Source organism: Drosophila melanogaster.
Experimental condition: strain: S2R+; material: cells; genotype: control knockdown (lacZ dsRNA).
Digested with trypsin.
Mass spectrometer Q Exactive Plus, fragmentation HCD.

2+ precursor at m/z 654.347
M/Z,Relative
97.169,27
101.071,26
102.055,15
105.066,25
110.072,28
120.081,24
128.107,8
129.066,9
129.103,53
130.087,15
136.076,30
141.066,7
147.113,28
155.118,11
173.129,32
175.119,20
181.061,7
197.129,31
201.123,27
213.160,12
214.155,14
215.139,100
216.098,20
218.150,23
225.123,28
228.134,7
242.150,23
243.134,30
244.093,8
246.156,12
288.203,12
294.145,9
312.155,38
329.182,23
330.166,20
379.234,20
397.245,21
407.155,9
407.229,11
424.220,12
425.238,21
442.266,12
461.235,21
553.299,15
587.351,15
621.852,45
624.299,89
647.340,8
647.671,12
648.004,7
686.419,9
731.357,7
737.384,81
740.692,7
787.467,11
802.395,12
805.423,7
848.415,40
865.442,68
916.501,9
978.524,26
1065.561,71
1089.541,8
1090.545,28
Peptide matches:
1. ELSLQIYNEAK - 0.99
Calculated mass: 1306.6769 Da; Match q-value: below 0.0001; Protein match: ATP-dependent RNA helicase DDX42 (DmRH27, Q9VTC1); Observed mass: 1306.679 Da
Fragment matches:
101.071: imm. Q
102.055: a1
129.103: y1-H2O
130.087: y1-NH3
136.076: imm. Y
147.113: y1
201.123: y2-NH3
214.155: internal LQ-CO
215.139: a2
216.098: internal NE-CO
218.150: y2
225.123: b2-H2O
242.150: internal LQ
243.134: b2
244.093: internal NE
312.155: b3-H2O
329.182: y3-H2O
330.166: b3
407.155: internal YNE
424.220: y7-H2O^2
425.238: b4-H2O
442.266: internal LSLQ
461.235: y4
553.299: b5-H2O
624.299: y5
737.384: y6
848.415: y7-NH3
865.442: y7
978.524: y8
1065.561: y9
1090.545: b9